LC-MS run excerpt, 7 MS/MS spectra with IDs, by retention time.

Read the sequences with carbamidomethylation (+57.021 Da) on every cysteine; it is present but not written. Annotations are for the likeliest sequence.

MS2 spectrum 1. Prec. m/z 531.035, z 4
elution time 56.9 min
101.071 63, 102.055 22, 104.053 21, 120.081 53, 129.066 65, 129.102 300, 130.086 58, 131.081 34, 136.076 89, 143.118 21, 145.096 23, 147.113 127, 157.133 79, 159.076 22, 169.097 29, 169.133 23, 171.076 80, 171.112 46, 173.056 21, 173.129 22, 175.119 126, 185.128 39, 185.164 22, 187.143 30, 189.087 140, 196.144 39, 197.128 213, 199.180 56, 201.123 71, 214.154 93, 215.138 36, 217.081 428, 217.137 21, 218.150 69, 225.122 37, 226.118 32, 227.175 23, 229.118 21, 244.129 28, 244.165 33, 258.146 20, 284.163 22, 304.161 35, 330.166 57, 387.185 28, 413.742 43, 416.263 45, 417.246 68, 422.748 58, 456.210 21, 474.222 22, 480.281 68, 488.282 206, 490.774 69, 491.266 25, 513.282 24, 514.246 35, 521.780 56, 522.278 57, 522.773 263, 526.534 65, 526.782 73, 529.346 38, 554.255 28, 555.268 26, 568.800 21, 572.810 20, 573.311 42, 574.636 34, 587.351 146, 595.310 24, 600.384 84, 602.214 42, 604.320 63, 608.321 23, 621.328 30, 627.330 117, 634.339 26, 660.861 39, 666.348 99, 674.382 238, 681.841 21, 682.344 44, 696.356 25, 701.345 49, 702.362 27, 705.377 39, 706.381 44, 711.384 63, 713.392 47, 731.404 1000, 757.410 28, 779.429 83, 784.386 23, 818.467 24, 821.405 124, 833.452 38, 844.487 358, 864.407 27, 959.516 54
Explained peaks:
147.113,y1 +K
480.281,y4 +YGL
595.310,y5 +D
666.348,y6 +A
779.429,y7 +L
568.800,y10²⁺ +NDK
604.320,y11²⁺ +A
660.861,y12²⁺ +I
711.384,y13²⁺ +T
574.636,y16³⁺ +GDK
608.321,y17³⁺ +T
627.330,y18³⁺ +G
129.102,y1-H2O
130.086,y1-NH3
225.122,b2-NH3
554.255,b6-H2O
784.386,b8-NH3
101.071,a1
214.154,a2
526.534,precursor-H2O⁴⁺
526.782,precursor-NH3⁴⁺
136.076,immonium Y
Top hit: QIGTGDKTIANDKLADYGLK
Confidence in the match: secure
Alternatives: none in contention
Probable co-eluting peptide: TDIGSVALER [z=2] - y1 175.119, b2 217.081, y2 304.161, b3 330.166, b4 387.185, y3 417.246, b5 474.222, y4 488.282, y5 587.351, y6 674.382, y7 731.404, b8 757.410, y8 844.487, y9 959.516

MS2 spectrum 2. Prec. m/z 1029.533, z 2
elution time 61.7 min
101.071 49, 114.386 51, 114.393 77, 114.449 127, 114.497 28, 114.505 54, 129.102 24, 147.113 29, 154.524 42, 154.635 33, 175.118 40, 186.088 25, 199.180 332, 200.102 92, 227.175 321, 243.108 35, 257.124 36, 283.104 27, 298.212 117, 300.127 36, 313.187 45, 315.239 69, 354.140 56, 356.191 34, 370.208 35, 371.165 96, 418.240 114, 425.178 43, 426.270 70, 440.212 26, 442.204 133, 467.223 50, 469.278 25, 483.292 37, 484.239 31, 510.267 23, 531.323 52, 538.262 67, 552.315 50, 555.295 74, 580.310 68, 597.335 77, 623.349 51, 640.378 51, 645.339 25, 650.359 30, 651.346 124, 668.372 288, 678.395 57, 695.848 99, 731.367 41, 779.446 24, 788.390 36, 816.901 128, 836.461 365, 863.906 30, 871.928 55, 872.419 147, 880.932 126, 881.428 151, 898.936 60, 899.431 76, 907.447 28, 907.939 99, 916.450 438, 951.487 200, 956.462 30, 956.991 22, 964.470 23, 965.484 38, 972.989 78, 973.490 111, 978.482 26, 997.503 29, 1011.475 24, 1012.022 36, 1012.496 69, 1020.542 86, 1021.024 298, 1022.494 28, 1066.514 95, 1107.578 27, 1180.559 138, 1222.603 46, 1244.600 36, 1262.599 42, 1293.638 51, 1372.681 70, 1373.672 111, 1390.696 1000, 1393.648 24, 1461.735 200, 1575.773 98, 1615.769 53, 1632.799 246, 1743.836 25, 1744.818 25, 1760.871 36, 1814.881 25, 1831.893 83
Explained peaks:
147.113,y1 +K
418.240,y3 +RD
531.323,y4 +I
678.395,y5 +F
779.446,y6 +T
836.461,y7 +G
951.487,y8 +D
1066.514,y9 +D
1180.559,y10 +N
1293.638,y11 +L
1390.696,y12 +P
695.848,y12²⁺
1461.735,y13 +A
731.367,y13²⁺
1575.773,y14 +N
788.390,y14²⁺
1632.799,y15 +G
816.901,y15²⁺
880.932,y16²⁺ +Q
1831.893,y17 +A
916.450,y17²⁺
972.989,y18²⁺ +I
227.175,b2 +II
298.212,b3 +A
426.270,b4 +Q
483.292,b5 +G
597.335,b6 +N
668.372,b7 +A
1107.578,b11
1222.603,b12 +D
129.102,y1-H2O
1372.681,y12-H2O
1373.672,y12-NH3
1615.769,y15-NH3
1743.836,y16-NH3
871.928,y16-H2O²⁺
872.419,y16-NH3²⁺
907.447,y17-H2O²⁺
907.939,y17-NH3²⁺
964.470,y18-NH3²⁺
580.310,b6-NH3
650.359,b7-H2O
651.346,b7-NH3
1262.599,b13-NH3
199.180,a2
640.378,a7
1021.024,precursor-NH3²⁺
186.088,int QG
200.102,int AQ
243.108,int GNA
257.124,int AQG
300.127,int QGN
313.187,int IAQ
370.208,int IAQG
371.165,int AQGN
440.212,int PLND
101.071,immonium Q
881.428,y16²⁺ iso1
973.490,y18²⁺ iso1
Top hit: IIAQGNAPLNDDGTFIRDK
Confidence in the match: secure
Alternatives: none in contention

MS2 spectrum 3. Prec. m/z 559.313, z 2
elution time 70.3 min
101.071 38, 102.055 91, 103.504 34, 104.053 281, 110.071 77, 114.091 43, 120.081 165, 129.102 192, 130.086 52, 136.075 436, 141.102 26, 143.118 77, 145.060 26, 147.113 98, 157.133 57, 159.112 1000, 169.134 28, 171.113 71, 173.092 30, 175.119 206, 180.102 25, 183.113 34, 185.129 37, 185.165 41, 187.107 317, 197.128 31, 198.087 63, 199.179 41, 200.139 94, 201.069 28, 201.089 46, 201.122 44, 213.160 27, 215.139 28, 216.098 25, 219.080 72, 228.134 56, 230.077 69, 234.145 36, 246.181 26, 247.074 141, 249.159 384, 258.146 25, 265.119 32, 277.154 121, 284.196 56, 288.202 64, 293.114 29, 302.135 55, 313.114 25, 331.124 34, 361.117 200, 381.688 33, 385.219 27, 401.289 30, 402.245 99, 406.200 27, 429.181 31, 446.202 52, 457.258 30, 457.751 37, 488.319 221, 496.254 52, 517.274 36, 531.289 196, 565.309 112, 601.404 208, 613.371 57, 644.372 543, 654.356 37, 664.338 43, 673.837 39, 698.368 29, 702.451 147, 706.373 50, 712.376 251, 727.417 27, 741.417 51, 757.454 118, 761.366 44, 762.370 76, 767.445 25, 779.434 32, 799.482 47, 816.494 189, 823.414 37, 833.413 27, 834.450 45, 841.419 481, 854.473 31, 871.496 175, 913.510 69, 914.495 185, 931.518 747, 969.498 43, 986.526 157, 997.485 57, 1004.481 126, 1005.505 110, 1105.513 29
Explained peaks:
175.119,y1 +R
288.202,y2 +L
401.289,y3 +L
488.319,y4 +S
601.404,y5 +L
702.451,y6 +T
816.494,y7 +N
931.518,y8 +D
187.107,b2 +SV
302.135,b3 +D
913.510,y8-H2O
914.495,y8-NH3
457.258,y8-H2O²⁺
457.751,y8-NH3²⁺
159.112,a2
313.114,int DNT-H2O
331.124,int DNT
Top hit: SVDNTLSLLR
Confidence in the match: secure
Alternatives: none in contention

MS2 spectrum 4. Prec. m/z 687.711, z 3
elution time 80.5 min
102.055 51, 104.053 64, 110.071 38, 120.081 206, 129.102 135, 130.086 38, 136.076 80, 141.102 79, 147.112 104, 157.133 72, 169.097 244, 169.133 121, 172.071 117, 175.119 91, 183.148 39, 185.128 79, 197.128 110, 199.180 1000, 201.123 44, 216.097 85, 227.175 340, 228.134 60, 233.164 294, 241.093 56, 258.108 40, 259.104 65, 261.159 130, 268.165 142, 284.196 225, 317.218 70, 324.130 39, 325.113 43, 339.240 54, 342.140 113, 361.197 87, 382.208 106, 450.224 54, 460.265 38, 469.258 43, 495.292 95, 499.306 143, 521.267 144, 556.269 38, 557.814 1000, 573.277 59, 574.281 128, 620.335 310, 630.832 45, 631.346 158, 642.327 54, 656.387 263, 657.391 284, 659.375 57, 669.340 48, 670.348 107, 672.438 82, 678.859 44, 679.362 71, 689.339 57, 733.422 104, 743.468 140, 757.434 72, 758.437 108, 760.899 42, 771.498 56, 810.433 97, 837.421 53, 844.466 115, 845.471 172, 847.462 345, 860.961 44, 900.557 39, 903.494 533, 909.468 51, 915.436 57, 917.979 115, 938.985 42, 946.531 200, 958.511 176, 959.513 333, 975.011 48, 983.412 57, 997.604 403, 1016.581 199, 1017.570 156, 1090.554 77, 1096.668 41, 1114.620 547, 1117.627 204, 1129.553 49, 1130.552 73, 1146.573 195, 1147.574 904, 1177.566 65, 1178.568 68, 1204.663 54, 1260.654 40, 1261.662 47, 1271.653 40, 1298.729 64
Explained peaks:
147.112,y1 +K
672.438,y6
900.557,y8 +EV
997.604,y9 +P
499.306,y9²⁺
1096.668,y10 +V
1298.729,y12 +SD
810.433,y15²⁺ +SSF
860.961,y16²⁺ +T
917.979,y17²⁺ +N
227.175,b2 +II
129.102,y1-H2O
130.086,y1-NH3
909.468,y17-NH3²⁺
199.180,a2
102.055,immonium E
120.081,immonium F
Top hit: IINTSSFSDVPEVINAVKK
Confidence in the match: secure
Alternatives: none in contention
Probable co-eluting peptide: IIGMNSTPVVWR [z=2] - y1 175.119, b3 284.196, y2 361.197, y3 460.265, y5 656.387, y6 757.434, y7 844.466, y8 958.511, y10 1146.573

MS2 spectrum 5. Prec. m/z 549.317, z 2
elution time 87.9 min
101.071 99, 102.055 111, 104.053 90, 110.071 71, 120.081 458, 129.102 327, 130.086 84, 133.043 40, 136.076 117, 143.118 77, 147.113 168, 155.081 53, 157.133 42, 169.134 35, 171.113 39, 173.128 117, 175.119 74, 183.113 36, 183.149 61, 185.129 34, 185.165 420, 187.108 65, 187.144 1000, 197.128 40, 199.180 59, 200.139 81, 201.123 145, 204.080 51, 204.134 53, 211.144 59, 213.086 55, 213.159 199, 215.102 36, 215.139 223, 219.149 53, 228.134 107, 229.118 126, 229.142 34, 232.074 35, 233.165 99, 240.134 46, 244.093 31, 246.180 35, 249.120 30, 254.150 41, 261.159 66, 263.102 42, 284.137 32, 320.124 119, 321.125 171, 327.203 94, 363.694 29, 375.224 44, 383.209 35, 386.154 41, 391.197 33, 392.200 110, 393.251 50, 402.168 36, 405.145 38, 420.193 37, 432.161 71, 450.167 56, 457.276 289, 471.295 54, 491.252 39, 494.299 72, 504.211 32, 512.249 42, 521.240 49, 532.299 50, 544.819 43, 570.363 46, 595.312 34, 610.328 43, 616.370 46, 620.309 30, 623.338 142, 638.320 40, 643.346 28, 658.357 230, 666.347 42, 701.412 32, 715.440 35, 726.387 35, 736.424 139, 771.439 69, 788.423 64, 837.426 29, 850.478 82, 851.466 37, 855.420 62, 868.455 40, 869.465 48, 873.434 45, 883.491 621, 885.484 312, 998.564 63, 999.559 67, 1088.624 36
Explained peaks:
147.113,y1 +K
246.180,y2 +V
393.251,y3 +F
494.299,y4 +T
623.338,y5 +E
736.424,y6 +L
883.491,y7 +F
215.139,b2 +TI
129.102,y1-H2O
130.086,y1-NH3
197.128,b2-H2O
457.276,b4-H2O
187.144,a2
491.252,int FLET
102.055,immonium E
120.081,immonium F
Top hit: TIFLETFVK
Confidence in the match: secure
Alternatives: none in contention

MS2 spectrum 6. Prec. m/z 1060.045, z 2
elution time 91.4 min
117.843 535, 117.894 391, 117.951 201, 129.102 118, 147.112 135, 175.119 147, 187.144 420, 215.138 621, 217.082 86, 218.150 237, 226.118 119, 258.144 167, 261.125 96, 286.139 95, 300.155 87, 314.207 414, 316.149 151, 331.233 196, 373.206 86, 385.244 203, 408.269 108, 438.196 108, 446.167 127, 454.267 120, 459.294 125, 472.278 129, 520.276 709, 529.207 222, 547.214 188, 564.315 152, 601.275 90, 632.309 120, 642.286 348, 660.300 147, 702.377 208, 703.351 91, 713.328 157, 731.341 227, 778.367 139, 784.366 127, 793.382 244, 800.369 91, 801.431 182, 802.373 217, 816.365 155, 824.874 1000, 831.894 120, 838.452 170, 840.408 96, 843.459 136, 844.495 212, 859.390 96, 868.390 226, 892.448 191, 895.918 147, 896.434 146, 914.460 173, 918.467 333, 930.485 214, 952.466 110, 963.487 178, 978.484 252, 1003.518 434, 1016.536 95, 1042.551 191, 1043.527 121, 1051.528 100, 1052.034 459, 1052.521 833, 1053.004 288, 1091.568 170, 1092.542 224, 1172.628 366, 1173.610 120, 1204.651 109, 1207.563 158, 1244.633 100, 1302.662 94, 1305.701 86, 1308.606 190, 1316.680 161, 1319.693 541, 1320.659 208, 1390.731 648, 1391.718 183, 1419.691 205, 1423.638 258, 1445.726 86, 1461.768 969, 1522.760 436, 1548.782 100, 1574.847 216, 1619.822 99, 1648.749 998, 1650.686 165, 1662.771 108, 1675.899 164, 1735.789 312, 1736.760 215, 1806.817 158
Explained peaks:
175.119,y1 +R
778.367,y8
978.484,y10 +SL
1091.568,y11 +L
1204.651,y12 +L
1305.701,y13 +T
1548.782,y15 +DQ
1619.822,y16 +A
1016.536,y20²⁺
217.082,b2 +SE
316.149,b3 +V
1051.528,precursor-NH3²⁺
Top hit: SEVLAADQTLLSLSSESAAAR
Confidence in the match: probable
Alternatives: none in contention

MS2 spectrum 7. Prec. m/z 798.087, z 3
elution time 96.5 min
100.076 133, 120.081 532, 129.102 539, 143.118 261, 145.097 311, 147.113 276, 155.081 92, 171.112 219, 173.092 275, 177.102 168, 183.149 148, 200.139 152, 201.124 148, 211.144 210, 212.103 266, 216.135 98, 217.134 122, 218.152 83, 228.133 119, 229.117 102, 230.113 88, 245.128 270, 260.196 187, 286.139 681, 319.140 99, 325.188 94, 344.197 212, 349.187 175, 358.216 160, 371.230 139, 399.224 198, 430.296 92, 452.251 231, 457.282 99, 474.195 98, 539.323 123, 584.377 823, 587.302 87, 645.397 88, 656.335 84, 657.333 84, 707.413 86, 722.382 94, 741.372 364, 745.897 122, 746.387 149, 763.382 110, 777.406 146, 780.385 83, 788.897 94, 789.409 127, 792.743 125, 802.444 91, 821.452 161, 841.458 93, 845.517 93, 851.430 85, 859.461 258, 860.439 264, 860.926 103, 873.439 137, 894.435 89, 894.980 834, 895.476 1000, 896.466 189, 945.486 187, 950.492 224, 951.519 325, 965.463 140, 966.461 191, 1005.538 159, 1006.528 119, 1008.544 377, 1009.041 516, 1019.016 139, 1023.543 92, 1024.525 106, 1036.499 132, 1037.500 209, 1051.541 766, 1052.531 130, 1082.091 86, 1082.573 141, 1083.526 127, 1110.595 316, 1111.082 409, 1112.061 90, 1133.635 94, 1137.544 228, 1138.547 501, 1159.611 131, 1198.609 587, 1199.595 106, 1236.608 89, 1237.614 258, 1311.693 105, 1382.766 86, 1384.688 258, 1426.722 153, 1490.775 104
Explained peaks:
147.113,y1 +K
260.196,y2 +L
645.397,y6
845.517,y8 +SI
1005.538,y9 +C
1133.635,y10 +K
1490.775,y13 +DLE
745.897,y13²⁺
802.444,y14²⁺ +I
859.461,y15²⁺ +N
894.980,y16²⁺ +A
951.519,y17²⁺ +I
1008.544,y18²⁺ +N
1110.595,y20²⁺ +GF
173.092,b2 +AT
230.113,b3 +G
129.102,y1-H2O
371.230,y7-NH3²⁺
155.081,b2-H2O
212.103,b3-H2O
474.195,b5-NH3
657.333,b7-H2O
145.097,a2
319.140,int GFN
120.081,immonium F
895.476,y16²⁺ iso1
1009.041,y18²⁺ iso1
Top hit: ATGFNIANIDLEKCSITNGILK
Confidence in the match: secure
Alternatives: none in contention
Probable co-eluting peptide: IPFVTAAMDTVTEAK [z=2] - b2 211.144, y2 218.152, b4 457.282, y7 763.382, y9 965.463, y10 1036.499, y11 1137.544, y12 1236.608

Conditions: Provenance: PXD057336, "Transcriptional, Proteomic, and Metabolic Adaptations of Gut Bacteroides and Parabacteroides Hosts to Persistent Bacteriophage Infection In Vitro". Digestion enzyme: trypsin. Fragment spectra were generated by HCD and measured on Orbitrap Exploris 480.